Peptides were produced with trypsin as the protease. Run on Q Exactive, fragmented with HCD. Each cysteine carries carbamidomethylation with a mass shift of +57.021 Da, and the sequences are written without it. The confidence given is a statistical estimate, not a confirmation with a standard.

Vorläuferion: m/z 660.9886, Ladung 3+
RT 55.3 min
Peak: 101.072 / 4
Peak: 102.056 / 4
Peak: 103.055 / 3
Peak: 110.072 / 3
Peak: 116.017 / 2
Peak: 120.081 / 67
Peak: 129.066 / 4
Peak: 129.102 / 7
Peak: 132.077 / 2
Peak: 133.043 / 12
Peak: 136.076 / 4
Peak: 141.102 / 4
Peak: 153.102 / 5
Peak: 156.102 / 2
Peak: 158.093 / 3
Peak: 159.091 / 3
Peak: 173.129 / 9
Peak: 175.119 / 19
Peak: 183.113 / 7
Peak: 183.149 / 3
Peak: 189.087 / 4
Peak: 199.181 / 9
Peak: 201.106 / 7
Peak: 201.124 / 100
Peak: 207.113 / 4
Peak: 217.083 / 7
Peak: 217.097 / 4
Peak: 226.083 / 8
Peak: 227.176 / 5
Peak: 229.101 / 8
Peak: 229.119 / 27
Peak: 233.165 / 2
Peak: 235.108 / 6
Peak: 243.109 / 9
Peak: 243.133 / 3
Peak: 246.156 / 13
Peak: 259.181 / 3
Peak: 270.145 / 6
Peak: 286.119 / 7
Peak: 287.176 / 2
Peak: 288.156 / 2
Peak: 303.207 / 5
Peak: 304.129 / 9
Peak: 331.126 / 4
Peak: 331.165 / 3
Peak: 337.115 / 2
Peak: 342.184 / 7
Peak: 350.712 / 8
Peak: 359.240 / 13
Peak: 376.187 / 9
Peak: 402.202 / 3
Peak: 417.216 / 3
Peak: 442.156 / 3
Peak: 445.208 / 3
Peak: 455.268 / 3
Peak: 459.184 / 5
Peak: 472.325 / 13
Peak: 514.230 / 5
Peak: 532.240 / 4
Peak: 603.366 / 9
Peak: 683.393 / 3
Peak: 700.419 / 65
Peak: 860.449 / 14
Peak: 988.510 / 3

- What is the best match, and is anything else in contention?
  DLFSSISENQCPMLLAR
Reliability: 0.99

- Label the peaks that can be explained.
  Imm-Q 101.072
Imm-E 102.056
Imm-F 120.081
Imm-C(cam) 133.043
y1-NH3 158.093
y1 175.119
int. SE-CO 189.087
int. LL-CO 199.181
int. PM-CO 201.106
a2 201.124
int. FS-CO 207.113
int. SE 217.083
int. FS-H2O 217.097
int. LL 227.176
int. PM 229.101
b2 229.119
int. FS 235.108
int. NQ 243.109
y2 246.156
int. SSI-H2O 270.145
int. SSI 288.156
int. SEN 331.126
int. PML 342.184
y6 2+ 350.712
y3 359.240
b3 376.187
b4-H2O 445.208
int. PMLL 455.268
int. SENQ 459.184
y4 472.325
b5-H2O 532.240
y5 603.366
y6-NH3 683.393
y6 700.419
y7 860.449
y8 988.510

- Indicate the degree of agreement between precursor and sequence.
  The m/z calculates to 660.9888, so the error is -0.3 ppm.

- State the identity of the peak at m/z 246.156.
  What appears at m/z 246.156 is y2, namely the last 2 residues (AR), charge 1+.

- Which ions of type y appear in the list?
  y1, y2, y3, y4, y5, y6, y7 and y8.